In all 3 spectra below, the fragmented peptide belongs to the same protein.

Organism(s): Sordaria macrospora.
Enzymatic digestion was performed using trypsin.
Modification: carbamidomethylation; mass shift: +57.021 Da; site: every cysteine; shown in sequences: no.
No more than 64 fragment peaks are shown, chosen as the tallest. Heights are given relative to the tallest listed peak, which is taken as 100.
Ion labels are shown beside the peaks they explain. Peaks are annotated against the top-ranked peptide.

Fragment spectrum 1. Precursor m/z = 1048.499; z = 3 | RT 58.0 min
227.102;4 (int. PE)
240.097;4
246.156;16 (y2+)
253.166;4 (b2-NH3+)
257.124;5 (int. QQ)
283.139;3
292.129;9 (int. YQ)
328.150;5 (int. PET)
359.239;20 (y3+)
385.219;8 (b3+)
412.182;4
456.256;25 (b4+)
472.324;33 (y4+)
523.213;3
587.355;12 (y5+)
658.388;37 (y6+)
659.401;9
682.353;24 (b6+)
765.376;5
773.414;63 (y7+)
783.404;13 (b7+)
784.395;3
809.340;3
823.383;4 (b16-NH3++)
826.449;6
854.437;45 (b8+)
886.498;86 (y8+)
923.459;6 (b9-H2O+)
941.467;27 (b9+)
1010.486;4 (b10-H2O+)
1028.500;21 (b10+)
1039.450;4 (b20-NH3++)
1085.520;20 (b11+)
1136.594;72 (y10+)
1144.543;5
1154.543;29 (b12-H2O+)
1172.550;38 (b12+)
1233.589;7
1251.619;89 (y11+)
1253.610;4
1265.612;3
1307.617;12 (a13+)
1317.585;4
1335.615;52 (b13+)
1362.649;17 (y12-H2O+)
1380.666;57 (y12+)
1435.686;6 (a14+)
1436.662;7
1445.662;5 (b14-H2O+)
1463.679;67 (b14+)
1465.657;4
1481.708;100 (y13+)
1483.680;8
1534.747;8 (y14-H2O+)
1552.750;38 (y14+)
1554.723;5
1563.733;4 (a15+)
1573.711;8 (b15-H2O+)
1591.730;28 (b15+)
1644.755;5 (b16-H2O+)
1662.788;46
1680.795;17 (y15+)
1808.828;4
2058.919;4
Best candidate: LRDAPETASSGSYQQATEDSYLDADIIAR, 0.99

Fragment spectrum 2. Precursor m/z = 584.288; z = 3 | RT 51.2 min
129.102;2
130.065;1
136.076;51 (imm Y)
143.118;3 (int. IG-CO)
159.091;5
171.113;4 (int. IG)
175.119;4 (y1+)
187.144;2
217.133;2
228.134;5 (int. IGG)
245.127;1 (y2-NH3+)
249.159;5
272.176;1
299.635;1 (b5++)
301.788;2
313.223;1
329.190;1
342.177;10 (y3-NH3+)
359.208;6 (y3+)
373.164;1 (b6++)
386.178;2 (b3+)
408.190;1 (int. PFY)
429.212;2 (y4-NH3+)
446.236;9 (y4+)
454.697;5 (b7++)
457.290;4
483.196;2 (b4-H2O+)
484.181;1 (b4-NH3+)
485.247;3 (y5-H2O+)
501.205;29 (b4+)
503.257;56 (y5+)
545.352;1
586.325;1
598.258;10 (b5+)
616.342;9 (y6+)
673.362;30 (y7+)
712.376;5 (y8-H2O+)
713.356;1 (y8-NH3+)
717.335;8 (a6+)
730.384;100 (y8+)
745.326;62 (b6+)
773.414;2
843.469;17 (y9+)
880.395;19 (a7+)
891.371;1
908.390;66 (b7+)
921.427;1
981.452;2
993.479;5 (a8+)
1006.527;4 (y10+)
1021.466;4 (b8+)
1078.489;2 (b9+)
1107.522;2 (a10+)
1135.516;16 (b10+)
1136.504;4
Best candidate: NRDDPFYIGGLGSPSR, 0.99

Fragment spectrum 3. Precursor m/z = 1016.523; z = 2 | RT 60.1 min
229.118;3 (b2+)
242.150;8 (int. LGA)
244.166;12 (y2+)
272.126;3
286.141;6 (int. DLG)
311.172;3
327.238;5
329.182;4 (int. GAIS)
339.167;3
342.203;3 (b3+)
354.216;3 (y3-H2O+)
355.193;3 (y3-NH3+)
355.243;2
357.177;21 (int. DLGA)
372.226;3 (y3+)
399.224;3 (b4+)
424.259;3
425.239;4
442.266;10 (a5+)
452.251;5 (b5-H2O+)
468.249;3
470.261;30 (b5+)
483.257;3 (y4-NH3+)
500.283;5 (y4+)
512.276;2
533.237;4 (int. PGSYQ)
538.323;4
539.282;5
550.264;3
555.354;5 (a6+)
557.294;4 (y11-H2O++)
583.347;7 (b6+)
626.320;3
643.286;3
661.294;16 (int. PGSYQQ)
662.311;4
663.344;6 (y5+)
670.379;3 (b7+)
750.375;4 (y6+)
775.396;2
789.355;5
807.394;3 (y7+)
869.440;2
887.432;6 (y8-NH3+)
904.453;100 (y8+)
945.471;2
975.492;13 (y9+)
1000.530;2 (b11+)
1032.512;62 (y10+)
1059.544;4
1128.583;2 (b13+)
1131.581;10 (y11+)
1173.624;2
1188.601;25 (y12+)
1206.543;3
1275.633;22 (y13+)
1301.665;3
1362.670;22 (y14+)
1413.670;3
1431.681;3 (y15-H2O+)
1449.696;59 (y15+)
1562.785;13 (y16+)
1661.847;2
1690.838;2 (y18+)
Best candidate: LDLGAISSSGVGAPGSYQQPK, 0.99
Looks chimeric with: GDVVSTTAQINAVINQESGK, 2+, precursor 1016.02. Ions: b3+ at 272.13, y6+ at 662.31, y7+ at 775.40, y10+ at 1059.54

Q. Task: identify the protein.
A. AP-3 complex subunit delta (SMACR_08352, A0A8S8ZNZ5).

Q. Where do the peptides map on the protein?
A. LRDAPETASSGSYQQATEDSYLDADIIAR (730-758), NRDDPFYIGGLGSPSR (767-782), LDLGAISSSGVGAPGSYQQPK (812-832).

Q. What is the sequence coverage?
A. That is 66 of 1066 residues, so 6%.